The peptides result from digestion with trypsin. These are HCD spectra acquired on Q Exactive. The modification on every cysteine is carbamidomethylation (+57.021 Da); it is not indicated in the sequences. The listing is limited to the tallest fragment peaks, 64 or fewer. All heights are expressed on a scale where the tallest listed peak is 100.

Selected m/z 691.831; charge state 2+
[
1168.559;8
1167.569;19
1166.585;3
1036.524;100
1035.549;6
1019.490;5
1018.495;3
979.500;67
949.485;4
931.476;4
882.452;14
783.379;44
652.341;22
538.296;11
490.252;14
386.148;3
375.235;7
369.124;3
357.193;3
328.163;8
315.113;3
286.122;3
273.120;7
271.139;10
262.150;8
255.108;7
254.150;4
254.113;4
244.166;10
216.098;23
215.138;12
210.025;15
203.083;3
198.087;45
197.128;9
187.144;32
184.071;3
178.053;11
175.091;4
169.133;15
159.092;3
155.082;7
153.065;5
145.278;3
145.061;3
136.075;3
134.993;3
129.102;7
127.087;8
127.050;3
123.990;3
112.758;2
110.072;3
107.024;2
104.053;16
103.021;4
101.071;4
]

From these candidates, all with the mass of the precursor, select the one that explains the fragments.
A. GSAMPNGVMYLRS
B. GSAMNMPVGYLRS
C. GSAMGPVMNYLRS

The answer is C. Matched b and y ion counts: 7 for A, 7 for B and 12 for C.

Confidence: firm, 99%
Fragment annotation: 262.150 = y2 +RS | 375.235 = y3 +L | 538.296 = y4 +Y | 652.341 = y5 +N | 783.379 = y6 +M | 882.452 = y7 +V | 979.500 = y8 +P | 490.252 = y8++ | 1036.524 = y9 +G | 1167.569 = y10 +M | 145.061 = b2 +GS | 216.098 = b3 +A | 1019.490 = y9-NH3 | 127.050 = b2-H2O | 198.087 = b3-H2O | 386.148 = b5-H2O | 127.087 = int GP-CO | 155.082 = int GP | 169.133 = int PV-CO | 175.091 = int AM-CO | 197.128 = int PV | 203.083 = int AM | 254.150 = int GPV | 286.122 = int MGP | 104.053 = immonium M | 136.075 = immonium Y